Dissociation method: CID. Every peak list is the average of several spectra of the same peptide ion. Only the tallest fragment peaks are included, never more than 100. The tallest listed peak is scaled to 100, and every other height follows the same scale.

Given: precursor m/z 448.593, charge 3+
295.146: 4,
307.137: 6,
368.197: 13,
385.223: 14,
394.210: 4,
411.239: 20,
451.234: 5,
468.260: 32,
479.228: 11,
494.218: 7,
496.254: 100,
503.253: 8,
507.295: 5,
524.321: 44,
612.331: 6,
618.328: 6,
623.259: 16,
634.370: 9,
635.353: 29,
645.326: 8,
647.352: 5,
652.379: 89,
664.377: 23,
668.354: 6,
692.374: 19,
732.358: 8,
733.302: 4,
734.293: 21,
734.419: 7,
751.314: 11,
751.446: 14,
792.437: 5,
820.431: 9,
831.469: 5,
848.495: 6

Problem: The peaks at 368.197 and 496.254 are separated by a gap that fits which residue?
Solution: The difference is 128.057, which corresponds to glutamine (Q), residue mass 128.059.

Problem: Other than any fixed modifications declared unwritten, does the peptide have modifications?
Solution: No, nothing to report.

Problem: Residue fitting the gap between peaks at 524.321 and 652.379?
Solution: A residue mass of 128.059, that of glutamine (Q), matches the observed gap of 128.058.

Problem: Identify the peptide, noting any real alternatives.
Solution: RPGGQPVQIVHR
Estimated probability: 0.99

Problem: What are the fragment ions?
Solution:
| m/z | ion |
|---|---|
| 295.15 | y2-NH3 |
| 368.20 | b4 |
| 394.21 | y3-NH3 |
| 411.24 | y3 |
| 468.26 | a5 |
| 479.23 | b5-NH3 |
| 496.25 | b5 |
| 507.30 | y4-NH3 |
| 524.32 | y4 |
| 635.35 | y5-NH3 |
| 652.38 | y5 |
| 664.38 | a7 |
| 692.37 | b7 |
| 734.42 | y6-NH3 |
| 751.45 | y6 |
| 792.44 | a8 |
| 820.43 | b8 |
| 831.47 | y7-NH3 |
| 848.50 | y7 |

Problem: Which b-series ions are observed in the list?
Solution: b4, b5, b7 and b8.

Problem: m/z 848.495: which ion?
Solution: Peak at m/z 848.495, assigned y7: the last 7 residues (PVQIVHR), charge 1+.